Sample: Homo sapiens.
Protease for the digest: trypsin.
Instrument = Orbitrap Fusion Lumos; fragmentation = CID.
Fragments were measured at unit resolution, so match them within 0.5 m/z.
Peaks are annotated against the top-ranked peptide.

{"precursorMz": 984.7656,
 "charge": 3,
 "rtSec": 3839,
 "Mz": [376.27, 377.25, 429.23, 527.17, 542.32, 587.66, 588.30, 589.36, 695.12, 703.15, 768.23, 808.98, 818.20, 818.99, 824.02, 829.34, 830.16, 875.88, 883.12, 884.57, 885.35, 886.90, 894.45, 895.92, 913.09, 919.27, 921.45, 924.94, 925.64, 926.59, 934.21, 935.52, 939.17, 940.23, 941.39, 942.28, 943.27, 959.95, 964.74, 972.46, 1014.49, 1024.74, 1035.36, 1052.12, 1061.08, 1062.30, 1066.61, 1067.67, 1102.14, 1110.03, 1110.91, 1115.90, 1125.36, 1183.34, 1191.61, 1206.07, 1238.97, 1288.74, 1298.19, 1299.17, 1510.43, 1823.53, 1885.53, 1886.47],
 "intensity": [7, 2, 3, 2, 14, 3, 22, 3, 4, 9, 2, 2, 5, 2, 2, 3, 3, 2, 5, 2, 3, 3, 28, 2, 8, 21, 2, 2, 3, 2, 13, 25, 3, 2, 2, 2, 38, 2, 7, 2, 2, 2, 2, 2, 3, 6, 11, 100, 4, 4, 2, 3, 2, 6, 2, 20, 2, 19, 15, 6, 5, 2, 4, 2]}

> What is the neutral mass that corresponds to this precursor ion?
Mass (neutral) 2951.275 Da, computed as (m/z − 1.00728) × 3.

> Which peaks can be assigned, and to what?
y1 = 376.27 | y1 isotope = 377.25 | b2 = 429.23 | b3 = 542.32 | y3 = 588.30 | y3 isotope = 589.36 | y4 = 703.15 | b5 = 768.23 | y5 = 818.20 | b6 = 883.12 | y14-H3PO4++ or y13++ = 894.45 | y14-H2O++ = 934.21 | y14++ = 943.27 | y16++ = 1035.36 | y7 = 1062.30 | b17++ or b8 = 1067.67 | y19++ = 1206.07 | b21++ or y21-H2O++ = 1288.74 | y21++ = 1298.19 | y14 = 1885.53 | y14 isotope = 1886.47

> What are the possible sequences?
(+229.16)-QAIPEDAIPEES(+79.97)GDEDEDDPDK(+229.16)
Confidence: 0.99

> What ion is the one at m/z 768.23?
The m/z 768.23 peak is b5, meaning the first 5 residues (QAIPE), charge 1+.

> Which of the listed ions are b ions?
b2, b3, b5 and b6.